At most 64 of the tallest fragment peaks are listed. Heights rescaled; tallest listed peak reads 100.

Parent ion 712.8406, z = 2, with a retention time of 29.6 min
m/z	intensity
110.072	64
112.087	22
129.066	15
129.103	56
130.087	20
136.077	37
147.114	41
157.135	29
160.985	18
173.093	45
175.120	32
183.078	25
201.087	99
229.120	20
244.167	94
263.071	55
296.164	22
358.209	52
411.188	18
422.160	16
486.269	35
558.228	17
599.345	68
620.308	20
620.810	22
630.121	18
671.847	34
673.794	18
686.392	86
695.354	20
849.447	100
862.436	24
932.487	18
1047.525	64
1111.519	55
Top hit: EAIDM(ox)YSIQNPK (almost certain)
PTMs: oxidation on M5; Elemental formula: C61H97N15O22S; Calculated monoisotopic mass: 1423.6653 Da; Share of listed intensity explained: 70%; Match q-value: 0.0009; Protein match: Mitofusin FZO1 (FZO1, P38297); Protein positions: 252-263; Organism: Saccharomyces cerevisiae; Precursor neutral mass: 1423.667 Da
Annotated peaks:
129.103 → y1-H2O+
130.087 → y1-NH3+
136.077 → immonium Y
147.114 → y1+
173.093 → a2+
183.078 → b2-H2O+
201.087 → b2+
229.120 → int. ID
244.167 → y2+
263.071 → int. DM(ox)
296.164 → b3-H2O+
358.209 → y3+
411.188 → b4-H2O+
486.269 → y4+
558.228 → b5-H2O+
599.345 → y5+
686.392 → y6+
849.447 → y7+
932.487 → y8-CH4SO+
1111.519 → y9+

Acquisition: Sample: Saccharomyces cerevisiae. Conditions of this sample: material: mitochondria; genotype: fmp40 deletion; method: Orbitrap Exploris 480, DDA positive mode. Digestion of the proteins employed trypsin. How were the ions fragmented? By HCD.